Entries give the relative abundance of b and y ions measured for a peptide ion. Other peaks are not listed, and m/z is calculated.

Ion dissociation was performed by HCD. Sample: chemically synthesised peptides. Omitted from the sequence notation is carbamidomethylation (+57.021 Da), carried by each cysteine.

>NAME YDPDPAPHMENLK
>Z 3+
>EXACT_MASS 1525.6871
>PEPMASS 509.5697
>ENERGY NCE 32
"m/z","Height","assignment"
"147.113","13","y1"
"260.197","4","y2"
"279.098","30","b2"
"374.240","4","y3"
"386.195","13","y6 2+"
"434.721","88","y7 2+"
"470.239","10","y8 2+"
"503.282","5","y4"
"518.766","100","y9 2+"
"576.279","12","y10 2+"
"624.806","16","y11 2+"
"634.323","15","y5"
"682.319","2","y12 2+"
"771.382","7","y6"
"868.435","47","y7"
"939.472","5","y8"
"1036.524","18","y9"
"1151.551","2","y10"
END

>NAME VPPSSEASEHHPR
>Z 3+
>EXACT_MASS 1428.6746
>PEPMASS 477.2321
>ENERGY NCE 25
"m/z","Height","assignment"
"197.128","13","b2"
"272.172","3","y2"
"273.648","1","y4 2+"
"409.231","1","y3"
"525.242","2","y9 2+"
"546.290","1","y4"
"568.758","4","y10 2+"
"617.284","100","y11 2+"
"665.810","10","y12 2+"
"762.364","1","y6"
END

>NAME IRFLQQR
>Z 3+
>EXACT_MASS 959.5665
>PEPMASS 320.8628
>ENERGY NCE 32
"m/z","Height","assignment"
"175.119","100","y1"
"270.192","65","b2"
"303.178","41","y2"
"417.261","34","b3"
"424.248","5","y6 2+"
"431.236","26","y3"
"530.345","11","b4"
"544.320","22","y4"
END

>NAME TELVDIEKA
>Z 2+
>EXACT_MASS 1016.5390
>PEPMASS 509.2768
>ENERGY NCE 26
"m/z","Height","assignment"
"218.150","11","y2"
"231.098","82","b2"
"344.182","23","b3"
"347.193","7","y3"
"394.232","4","y7 2+"
"443.250","3","b4"
"460.277","6","y4"
"464.753","3","b8 2+"
"558.277","3","b5"
"575.304","35","y5"
"671.361","1","b6"
"674.372","42","y6"
"787.456","100","y7"
"800.404","5","b7"
"916.499","8","y8"
"928.499","5","b8"
END

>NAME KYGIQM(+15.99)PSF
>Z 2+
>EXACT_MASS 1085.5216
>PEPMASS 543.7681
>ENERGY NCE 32
"m/z","Height","assignment"
"166.086","90","y1"
"253.118","29","y2"
"292.166","21","b2"
"295.668","38","b5 2+"
"349.187","9","b3"
"350.171","100","y3"
"369.186","33","b6 2+"
"461.229","17","b8 2+"
"462.271","23","b4"
"497.206","21","y4"
"590.330","61","b5"
"737.365","79","b6"
"921.450","15","b8"
END

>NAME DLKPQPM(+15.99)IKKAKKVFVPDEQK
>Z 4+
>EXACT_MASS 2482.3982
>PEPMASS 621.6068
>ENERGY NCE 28
"m/z","Height","assignment"
"147.113","12","y1"
"229.118","7","b2"
"275.171","11","y2"
"308.650","7","y5 2+"
"357.213","4","b3"
"404.214","5","y3"
"413.710","3","b7 2+"
"481.253","3","y8 2+"
"508.309","12","b13 3+"
"541.332","12","b14 3+"
"545.301","3","y9 2+"
"590.355","5","b15 3+"
"616.294","69","y5"
"623.378","42","b16 3+"
"634.701","12","y16 3+"
"677.387","4","y17 3+"
"694.071","10","b18 3+"
"697.913","3","b12 2+"
"708.914","3","y12 2+"
"709.738","100","y18 3+"
"715.362","12","y6"
"737.085","11","b19 3+"
"752.436","14","y19 3+"
"862.430","16","y7"
"951.548","18","y16 2+"
"961.499","7","y8"
END

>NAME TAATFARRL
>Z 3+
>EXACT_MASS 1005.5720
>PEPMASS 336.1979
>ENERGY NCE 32
"m/z","Height","assignment"
"173.092","37","b2"
"244.129","9","b3"
"258.174","3","y4 2+"
"288.203","10","y2"
"331.708","9","y5 2+"
"382.232","26","y6 2+"
"417.751","100","y7 2+"
"453.269","75","y8 2+"
"515.341","1","y4"
"662.410","4","y5"
"763.457","4","y6"
END